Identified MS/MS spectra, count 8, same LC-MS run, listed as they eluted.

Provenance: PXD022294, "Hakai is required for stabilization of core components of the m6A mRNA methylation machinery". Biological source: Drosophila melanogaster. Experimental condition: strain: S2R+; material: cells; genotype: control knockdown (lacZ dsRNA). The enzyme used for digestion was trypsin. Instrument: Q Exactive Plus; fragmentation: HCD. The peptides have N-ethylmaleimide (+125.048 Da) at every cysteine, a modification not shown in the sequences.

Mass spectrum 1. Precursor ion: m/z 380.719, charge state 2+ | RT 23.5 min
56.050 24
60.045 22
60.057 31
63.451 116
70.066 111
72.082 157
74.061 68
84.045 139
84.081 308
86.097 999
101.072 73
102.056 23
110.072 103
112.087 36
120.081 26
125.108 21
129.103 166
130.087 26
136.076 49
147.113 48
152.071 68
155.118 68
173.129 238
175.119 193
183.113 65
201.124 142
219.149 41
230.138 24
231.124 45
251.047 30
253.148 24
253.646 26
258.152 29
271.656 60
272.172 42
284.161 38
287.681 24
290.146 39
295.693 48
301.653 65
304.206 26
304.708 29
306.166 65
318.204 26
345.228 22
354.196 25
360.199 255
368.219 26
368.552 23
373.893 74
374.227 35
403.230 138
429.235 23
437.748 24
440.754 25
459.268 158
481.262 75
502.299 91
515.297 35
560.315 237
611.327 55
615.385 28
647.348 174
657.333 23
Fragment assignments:
175.119: y1
360.199: y3
459.268: y4
230.138: y4(2+)
560.315: y5
647.348: y6
201.124: b2
271.656: y5-18(2+)
183.113: b2-18
284.161: b3-18
173.129: a2
60.045: imm(S)
72.082: imm(V)
74.061: imm(T)
86.097: imm(L/I)
112.087: imm(R-17)
Shortlist:
1. LSTVANR (98%)
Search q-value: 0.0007
Species: Drosophila melanogaster
Observed mass: 759.423 Da
Residues whose order the peaks leave open: A5-N6

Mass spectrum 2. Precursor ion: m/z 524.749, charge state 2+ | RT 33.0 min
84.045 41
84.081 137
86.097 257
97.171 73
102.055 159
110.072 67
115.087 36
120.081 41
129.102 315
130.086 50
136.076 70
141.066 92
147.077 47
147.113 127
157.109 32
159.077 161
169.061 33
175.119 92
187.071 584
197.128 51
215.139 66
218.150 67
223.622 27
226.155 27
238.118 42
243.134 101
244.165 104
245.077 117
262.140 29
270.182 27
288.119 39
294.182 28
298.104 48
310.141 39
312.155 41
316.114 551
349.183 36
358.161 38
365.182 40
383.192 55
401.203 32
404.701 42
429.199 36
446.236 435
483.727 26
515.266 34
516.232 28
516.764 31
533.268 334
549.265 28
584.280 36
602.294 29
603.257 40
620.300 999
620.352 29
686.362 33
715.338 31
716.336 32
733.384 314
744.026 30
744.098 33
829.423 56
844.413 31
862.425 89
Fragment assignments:
175.119: y1
349.183: y3
446.236: y4
533.268: y5
620.300: y6
733.384: y7
862.425: y8
187.071: b2
316.114: b3
429.199: b4
516.232: b5
603.257: b6
157.109: y1-18
602.294: y6-18
844.413: y8-18
169.061: b2-18
298.104: b3-18
159.077: a2
288.119: a3
401.203: a4
215.139: internal EL-28
243.134: internal EL
245.077: internal DE
358.161: internal DEL
84.045: imm(E-18)
86.097: imm(L/I)
102.055: imm(E)
Shortlist:
1. ADELSSPSSR (99%)
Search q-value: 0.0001
Species: Drosophila melanogaster
Observed mass: 1047.483 Da
Residues whose order the peaks leave open: A1-D2

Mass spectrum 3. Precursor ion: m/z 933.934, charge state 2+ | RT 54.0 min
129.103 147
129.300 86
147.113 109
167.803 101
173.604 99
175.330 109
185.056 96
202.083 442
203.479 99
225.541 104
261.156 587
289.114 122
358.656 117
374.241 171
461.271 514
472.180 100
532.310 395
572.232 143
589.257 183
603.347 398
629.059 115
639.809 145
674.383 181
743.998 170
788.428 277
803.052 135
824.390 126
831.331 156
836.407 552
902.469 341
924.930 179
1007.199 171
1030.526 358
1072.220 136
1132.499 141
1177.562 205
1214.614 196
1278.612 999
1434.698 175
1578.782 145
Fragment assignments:
147.113: y1
261.156: y2
374.241: y3
461.271: y4
532.310: y5
603.347: y6
674.383: y7
788.428: y8
902.469: y9
1030.526: y10
1177.562: y11
1278.612: y12
639.809: y12(2+)
1434.698: y14
202.083: b2
289.114: b3
589.257: b7
129.103: y1-18
1214.614: y12-64
824.390: y17-18(2+)
185.056: b2-17
472.180: b6-18
572.232: b7-17
924.930: p-18(2+)
Shortlist:
1. SNSSGGVTM(ox)QNNAAASLNK (99%)
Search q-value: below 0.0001
Species: Drosophila melanogaster
Observed mass: 1865.853 Da
Residues whose order the peaks leave open: S1-N2, S4-G5, G6-V7

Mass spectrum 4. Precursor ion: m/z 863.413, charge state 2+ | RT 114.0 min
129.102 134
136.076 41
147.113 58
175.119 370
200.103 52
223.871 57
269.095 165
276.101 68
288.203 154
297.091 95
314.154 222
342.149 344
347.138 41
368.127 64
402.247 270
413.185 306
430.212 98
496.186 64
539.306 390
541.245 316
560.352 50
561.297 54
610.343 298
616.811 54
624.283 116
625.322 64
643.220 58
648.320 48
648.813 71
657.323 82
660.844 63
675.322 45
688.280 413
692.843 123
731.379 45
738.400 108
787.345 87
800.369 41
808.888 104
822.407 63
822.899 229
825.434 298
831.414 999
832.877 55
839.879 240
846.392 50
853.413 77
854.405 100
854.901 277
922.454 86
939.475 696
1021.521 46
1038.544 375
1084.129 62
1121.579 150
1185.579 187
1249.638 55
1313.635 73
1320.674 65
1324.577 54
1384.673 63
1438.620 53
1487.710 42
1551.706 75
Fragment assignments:
175.119: y1
288.203: y2
402.247: y3
539.306: y4
610.343: y5
738.400: y6
825.434: y7
939.475: y8
1038.544: y9
1185.579: y10
1313.635: y11
657.323: y11(2+)
1384.673: y12
692.843: y12(2+)
342.149: b2
413.185: b3
541.245: b4
688.280: b5
787.345: b6
1324.577: b11
1438.620: b12
1551.706: b13
922.454: y8-17
1021.521: y9-17
1121.579: y10-64
1249.638: y11-64
625.322: y11-64(2+)
648.320: y11-18(2+)
648.813: y11-17(2+)
1320.674: y12-64
660.844: y12-64(2+)
624.283: b5-64
1487.710: b13-64
314.154: a2
831.414: p-64(2+)
854.405: p-18(2+)
854.901: p-17(2+)
200.103: internal AQ
276.101: internal QM(ox)
347.138: internal AQM(ox)
Shortlist:
1. CIAQM(ox)VNSQAHNIR (99%)
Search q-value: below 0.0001
Species: Drosophila melanogaster
Observed mass: 1724.811 Da
Residues whose order the peaks leave open: C1-I2

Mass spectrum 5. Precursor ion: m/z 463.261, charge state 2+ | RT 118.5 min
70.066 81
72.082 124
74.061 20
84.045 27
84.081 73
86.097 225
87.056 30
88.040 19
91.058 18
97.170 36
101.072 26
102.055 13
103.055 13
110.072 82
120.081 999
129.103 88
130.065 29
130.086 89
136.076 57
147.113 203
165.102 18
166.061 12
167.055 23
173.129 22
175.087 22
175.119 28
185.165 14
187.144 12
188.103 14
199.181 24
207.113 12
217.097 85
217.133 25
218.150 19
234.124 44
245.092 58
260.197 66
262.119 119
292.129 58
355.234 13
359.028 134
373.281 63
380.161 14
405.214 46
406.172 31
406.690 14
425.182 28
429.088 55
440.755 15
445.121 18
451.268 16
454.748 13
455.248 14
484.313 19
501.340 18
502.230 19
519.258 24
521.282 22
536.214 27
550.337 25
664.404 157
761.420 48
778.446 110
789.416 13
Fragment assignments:
147.113: y1
260.197: y2
373.281: y3
501.340: y4
664.404: y5
778.446: y6
262.119: b2
425.182: b3
129.103: y1-18
130.086: y1-17
484.313: y4-17
761.420: y6-17
245.092: b2-17
536.214: b4-17
234.124: a2
454.748: p-17(2+)
292.129: internal YQ
355.234: internal QLL
405.214: internal YQL
406.172: internal NYQ
519.258: internal NYQL
84.045: imm(Q-17)
84.081: imm(K-17)
86.097: imm(L/I)
87.056: imm(N)
101.072: imm(Q)
120.081: imm(F)
136.076: imm(Y)
455.248: p-17(2+) 13C
Shortlist:
1. FNYQLLK (99%)
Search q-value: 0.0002
Species: Drosophila melanogaster
Observed mass: 924.507 Da
Residues whose order the peaks leave open: none

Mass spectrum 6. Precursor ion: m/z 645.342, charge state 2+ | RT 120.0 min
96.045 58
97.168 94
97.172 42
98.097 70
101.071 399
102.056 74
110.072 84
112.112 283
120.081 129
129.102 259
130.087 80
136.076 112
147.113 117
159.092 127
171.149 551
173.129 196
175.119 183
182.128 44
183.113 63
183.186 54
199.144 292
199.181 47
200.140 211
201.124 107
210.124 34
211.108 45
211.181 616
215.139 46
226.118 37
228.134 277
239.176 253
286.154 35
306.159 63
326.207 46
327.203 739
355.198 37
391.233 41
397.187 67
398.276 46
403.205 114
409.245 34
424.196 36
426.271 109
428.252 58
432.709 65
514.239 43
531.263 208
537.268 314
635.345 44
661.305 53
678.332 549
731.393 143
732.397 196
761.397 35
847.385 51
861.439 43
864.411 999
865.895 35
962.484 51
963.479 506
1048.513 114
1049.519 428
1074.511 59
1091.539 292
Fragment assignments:
175.119: y1
403.205: y3
531.263: y4
678.332: y5
864.411: y6
432.709: y6(2+)
963.479: y7
1091.539: y8
199.144: b2
327.203: b3
426.271: b4
514.239: y4-17
661.305: y5-17
847.385: y6-17
424.196: y6-17(2+)
1074.511: y8-17
409.245: b4-17
171.149: a2
398.276: a4
200.140: internal VQ-28
228.134: internal VQ
286.154: internal VW
101.071: imm(Q)
120.081: imm(F)
159.092: imm(W)
Shortlist:
1. VVQVWFQNNR (99%)
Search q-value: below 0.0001
Species: Drosophila melanogaster
Observed mass: 1288.669 Da
Residues whose order the peaks leave open: none

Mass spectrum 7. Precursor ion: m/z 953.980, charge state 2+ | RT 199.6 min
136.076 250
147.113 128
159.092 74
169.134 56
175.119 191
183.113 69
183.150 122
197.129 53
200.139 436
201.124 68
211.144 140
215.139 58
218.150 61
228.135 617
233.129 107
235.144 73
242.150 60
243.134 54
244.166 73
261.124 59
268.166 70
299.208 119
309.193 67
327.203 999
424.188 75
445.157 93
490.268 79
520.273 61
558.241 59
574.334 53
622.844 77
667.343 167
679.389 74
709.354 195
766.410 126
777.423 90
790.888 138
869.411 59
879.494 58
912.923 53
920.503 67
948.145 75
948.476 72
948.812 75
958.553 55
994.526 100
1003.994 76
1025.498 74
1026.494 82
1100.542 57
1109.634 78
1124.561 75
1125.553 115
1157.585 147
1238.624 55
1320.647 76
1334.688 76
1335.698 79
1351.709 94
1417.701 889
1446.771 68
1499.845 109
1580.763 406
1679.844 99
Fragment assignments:
147.113: y1
520.273: y5
667.343: y6
766.410: y7
879.494: y8
994.526: y9
1157.585: y10
1320.647: y11
1417.701: y12
709.354: y12(2+)
1580.763: y13
790.888: y13(2+)
1679.844: y14
228.135: b2
327.203: b3
490.268: b4
309.193: b3-18
200.139: a2
299.208: a3
233.129: internal YP-28
261.124: internal YP
424.188: internal YPY
136.076: imm(Y)
Shortlist:
1. NLVYPYYDIVFQGSTK (99%)
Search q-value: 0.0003
Species: Drosophila melanogaster
Observed mass: 1905.945 Da
Residues whose order the peaks leave open: N1-L2, Q12-T15

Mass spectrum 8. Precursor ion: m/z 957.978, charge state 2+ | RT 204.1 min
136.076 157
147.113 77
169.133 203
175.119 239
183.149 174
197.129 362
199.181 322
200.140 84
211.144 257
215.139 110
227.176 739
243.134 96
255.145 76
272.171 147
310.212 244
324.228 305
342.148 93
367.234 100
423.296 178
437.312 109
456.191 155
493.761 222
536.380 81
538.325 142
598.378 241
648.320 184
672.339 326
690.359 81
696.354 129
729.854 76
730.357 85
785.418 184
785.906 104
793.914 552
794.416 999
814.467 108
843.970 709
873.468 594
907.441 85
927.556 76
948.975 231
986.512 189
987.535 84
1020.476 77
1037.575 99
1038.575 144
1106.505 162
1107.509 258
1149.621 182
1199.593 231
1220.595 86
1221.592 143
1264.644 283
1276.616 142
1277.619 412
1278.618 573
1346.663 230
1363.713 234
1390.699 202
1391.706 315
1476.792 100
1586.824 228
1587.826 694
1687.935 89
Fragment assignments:
175.119: y1
272.171: y2
598.378: y5
986.512: y8
493.761: y8(2+)
672.339: y11(2+)
729.854: y12(2+)
215.139: b2
255.145: y2-17
197.129: b2-18
310.212: b3-18
948.975: p-18(2+)
730.357: y12(2+) 13C
Shortlist:
1. LTLEDLEDSWDRGIPR (90%)
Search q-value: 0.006
Species: Drosophila melanogaster
Observed mass: 1913.941 Da
Residues whose order the peaks leave open: L1-T2, L3-E4, L6-D8, S9-D11, R12-I14